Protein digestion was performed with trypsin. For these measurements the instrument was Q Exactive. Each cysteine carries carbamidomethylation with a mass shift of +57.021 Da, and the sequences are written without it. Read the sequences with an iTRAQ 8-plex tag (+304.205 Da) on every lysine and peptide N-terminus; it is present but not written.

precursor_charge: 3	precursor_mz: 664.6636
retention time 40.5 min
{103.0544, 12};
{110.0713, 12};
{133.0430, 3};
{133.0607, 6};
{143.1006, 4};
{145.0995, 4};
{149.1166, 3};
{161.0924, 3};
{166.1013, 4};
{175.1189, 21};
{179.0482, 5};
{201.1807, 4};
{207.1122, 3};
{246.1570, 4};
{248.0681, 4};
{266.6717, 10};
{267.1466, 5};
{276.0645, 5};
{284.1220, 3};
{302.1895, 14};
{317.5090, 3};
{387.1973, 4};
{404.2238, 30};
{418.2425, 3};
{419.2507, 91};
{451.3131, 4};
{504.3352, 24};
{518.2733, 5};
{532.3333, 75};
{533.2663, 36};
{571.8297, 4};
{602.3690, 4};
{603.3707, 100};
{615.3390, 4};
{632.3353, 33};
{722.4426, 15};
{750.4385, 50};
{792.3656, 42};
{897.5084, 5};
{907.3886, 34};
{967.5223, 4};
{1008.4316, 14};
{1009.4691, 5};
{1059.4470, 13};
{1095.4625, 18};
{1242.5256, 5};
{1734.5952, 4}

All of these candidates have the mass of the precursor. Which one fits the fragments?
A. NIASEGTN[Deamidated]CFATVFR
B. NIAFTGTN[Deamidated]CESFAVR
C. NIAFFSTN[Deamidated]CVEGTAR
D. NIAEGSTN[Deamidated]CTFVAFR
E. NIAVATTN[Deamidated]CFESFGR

Result: C, NIAFFSTN[Deamidated]CVEGTAR. How many b and y ions does each candidate match? 4 for A, 6 for B, 15 for C, 4 for D and 4 for E.

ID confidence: secure
Peak annotations:
y1 +R: 175.1189
y2 +A: 246.1570
y4 +GT: 404.2238
y5 +E: 533.2663
y6 +V: 632.3353
y7 +C: 792.3656
y8 +N[Deamidated]: 907.3886
y9 +T: 1008.4316
y10 +S: 1095.4625
y11 +F: 1242.5256
b1 +N: 419.2507
b2 +I: 532.3333
b3 +A: 603.3707
b4 +F: 750.4385
b5 +F: 897.5084
y4-NH3: 387.1973
b6-NH3: 967.5223
a2: 504.3352
a4: 722.4426
N[Deamidated]C-CO internal: 248.0681
N[Deamidated]C internal: 276.0645
immonium C(cam): 133.0430